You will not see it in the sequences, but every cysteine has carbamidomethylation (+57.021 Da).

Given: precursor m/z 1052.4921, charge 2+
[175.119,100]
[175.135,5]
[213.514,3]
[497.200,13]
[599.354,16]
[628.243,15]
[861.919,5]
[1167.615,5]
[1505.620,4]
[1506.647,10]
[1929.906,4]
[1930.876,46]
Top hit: [-17.0265]-QGVDNMYESDQVRPVLDR 60%
Measured neutral mass: 2102.970 Da
Peak identities:
y1+	175.119
b5+	497.200
y5+	599.354
b6+	628.243
y10-NH3+	1167.615
b13+	1505.620

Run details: Species sampled: Microbacterium sp. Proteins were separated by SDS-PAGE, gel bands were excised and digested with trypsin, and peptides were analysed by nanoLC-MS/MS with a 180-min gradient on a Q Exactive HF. Sample details: strain: HG3. Digestion enzyme: trypsin. The experiment used Q Exactive HF as its mass spectrometer.